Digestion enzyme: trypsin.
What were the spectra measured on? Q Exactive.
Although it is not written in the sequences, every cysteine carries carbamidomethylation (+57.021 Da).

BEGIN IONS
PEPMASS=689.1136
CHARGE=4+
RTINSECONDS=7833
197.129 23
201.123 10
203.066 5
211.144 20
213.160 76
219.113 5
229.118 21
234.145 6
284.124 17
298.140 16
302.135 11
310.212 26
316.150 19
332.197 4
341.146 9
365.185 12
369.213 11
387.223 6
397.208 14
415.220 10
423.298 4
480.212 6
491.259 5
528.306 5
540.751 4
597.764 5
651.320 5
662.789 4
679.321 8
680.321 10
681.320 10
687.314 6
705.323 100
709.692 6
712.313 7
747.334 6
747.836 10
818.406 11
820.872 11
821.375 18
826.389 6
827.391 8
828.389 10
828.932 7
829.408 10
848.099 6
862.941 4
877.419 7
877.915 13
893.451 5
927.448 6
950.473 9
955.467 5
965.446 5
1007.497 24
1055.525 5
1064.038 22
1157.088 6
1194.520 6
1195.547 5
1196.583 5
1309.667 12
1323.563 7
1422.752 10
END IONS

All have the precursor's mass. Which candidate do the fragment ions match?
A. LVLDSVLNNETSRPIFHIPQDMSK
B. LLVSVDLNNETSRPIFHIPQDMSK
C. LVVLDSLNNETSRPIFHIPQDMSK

Candidate A: LVLDSVLNNETSRPIFHIPQDMSK.

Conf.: 0.99
Ions assigned: 705.323 y(6) | 213.160 b(2) | 1007.497 y(17)++ | 1064.038 y(18)++ | 229.118 int(LD) | 211.144 int(PI) | 316.150 int(LDS) | 284.124 int(DSV-H2O) | 298.140 int(LDS-H2O) | 365.185 y(3) | 818.406 y(7) | 302.135 int(DSV) | 415.220 int(VLDS) | 201.123 int(LD-CO) | 950.473 y(16)++ | 341.146 int(PQD) | 828.932 y(14)++ | 480.212 y(4) | 1157.088 y(20)++ | 709.692 y(18)+++ | 687.314 y(6)-H2O | 234.145 y(2) | 955.467 y(8) | 893.451 y(15)++ | 203.066 int(DS) | 1055.525 y(18)-NH3++ | 528.306 b(5)